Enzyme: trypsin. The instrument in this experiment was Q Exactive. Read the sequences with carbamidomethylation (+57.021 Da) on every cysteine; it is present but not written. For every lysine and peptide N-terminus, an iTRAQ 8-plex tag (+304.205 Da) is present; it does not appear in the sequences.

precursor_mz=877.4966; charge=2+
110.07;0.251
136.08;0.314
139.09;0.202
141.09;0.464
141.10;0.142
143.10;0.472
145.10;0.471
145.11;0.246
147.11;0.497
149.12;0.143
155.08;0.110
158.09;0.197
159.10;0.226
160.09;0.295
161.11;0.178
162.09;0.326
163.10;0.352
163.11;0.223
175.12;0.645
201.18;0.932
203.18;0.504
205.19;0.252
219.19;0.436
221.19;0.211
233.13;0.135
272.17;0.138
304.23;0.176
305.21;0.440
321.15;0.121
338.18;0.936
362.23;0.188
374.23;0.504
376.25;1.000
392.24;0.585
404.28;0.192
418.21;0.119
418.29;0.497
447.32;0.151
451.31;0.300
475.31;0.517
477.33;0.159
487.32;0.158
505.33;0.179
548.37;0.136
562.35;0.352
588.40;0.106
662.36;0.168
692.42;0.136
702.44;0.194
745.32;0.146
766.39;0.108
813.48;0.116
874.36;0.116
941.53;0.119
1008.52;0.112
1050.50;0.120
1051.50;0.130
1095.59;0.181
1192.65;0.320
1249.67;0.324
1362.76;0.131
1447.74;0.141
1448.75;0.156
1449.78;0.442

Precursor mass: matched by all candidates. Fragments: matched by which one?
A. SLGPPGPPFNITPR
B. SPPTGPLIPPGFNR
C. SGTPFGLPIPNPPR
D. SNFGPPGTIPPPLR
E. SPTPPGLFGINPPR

A: SLGPPGPPFNITPR. b and y ions matched in the spectrum: 11 for A, 3 for B, 4 for C, 3 for D and 4 for E.

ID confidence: secure, 99%
Identified fragments: y1 175.12 | y2 272.17 | y8 941.53 | y10 1095.59 | y11 1192.65 | y12 1249.67 | y13 1362.76 | b1 392.24 | b2 505.33 | b3 562.35 | b6 813.48 | y1-17 158.09 | b2-18 487.32 | a2 477.33